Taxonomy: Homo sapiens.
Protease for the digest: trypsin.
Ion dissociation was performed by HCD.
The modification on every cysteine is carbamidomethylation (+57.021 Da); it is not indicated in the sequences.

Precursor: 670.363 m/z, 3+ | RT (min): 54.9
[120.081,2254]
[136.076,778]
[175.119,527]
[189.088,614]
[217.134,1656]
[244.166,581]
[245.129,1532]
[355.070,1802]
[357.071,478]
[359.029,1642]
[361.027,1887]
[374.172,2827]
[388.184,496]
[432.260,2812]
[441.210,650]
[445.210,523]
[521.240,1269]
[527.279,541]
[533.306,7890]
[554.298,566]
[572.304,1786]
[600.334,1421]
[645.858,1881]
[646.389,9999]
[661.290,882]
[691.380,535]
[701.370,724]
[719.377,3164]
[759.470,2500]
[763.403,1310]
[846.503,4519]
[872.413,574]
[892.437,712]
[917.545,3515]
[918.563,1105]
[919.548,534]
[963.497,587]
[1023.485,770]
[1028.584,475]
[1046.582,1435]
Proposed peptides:
  TSAQALFPFEASLLTSVAR, probability 99%
Modified residues: none
Molecular formula: C91H145N23O28
Monoisotopic mass: 2008.0629 Da
From protein: Dapper homolog 2 (DACT2, Q5SW24)
Organism: Homo sapiens
Order not fixed by the main ion series: T1-S2, A3-Q4, A5-L6, P8-F9, S16-A18
Identified fragments:
immonium F	120.081
y1	175.119
b2	189.088
internal FP-CO	217.134
internal FP	245.129
internal PFE	374.172
b4	388.184
y4	432.260
b5-H2O	441.210
internal PFEA	445.210
internal FPFE	521.240
y5	533.306
b6-H2O	554.298
b6	572.304
y12^2	645.858
y6	646.389
a7	691.380
b7-H2O	701.370
b7	719.377
y7	759.470
y8	846.503
y9	917.545
b9	963.497
y10-H2O	1028.584
y10	1046.582